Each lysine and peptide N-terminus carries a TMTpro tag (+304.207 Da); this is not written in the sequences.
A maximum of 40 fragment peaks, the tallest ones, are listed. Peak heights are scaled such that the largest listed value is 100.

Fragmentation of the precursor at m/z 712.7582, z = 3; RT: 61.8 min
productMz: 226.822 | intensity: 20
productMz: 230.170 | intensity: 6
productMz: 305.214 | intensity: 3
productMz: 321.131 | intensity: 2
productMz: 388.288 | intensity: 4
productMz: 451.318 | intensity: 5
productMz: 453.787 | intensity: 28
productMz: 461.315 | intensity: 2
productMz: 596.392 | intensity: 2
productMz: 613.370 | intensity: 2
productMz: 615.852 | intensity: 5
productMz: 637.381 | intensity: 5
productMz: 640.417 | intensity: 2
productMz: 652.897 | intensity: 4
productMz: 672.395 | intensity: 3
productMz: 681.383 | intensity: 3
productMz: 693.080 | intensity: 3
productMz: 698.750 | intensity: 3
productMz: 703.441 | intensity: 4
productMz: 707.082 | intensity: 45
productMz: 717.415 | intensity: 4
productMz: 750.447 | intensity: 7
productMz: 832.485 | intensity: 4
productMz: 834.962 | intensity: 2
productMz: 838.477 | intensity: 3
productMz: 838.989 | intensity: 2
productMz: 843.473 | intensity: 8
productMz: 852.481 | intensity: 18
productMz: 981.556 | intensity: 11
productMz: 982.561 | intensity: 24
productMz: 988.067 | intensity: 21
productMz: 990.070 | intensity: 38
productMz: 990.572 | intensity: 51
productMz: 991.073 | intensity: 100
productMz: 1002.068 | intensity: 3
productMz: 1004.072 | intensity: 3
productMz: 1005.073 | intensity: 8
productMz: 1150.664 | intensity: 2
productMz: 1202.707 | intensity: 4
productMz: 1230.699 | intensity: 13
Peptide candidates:
1. RLEEGLVELRGEK: secure, 99%
Modifications: only the fixed ones | Formula: C81[13C]14H164N22[15N]4O28 | Theoretical neutral mass: 2135.2559 Da | Precursor mass error: -1.5 ppm | Backbone bonds with an ion: 7 of 12 | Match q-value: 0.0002
Assigned peaks: 305.214 (intact tag), 451.318 (y1), 453.787 (y5²⁺), 461.315 (b1), 615.852 (b8²⁺), 637.381 (y3), 652.897 (y9²⁺), 672.395 (b9²⁺), 703.441 (b3), 707.082 (prec-NH3³⁺), 717.415 (y10²⁺), 750.447 (b10²⁺), 832.485 (b4), 834.962 (b12-NH3²⁺), 838.477 (y12²⁺), 843.473 (b12²⁺), 1202.707 (a8), 1230.699 (b8)

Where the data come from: enzyme=trypsin. The measurements were made on Orbitrap Fusion Lumos.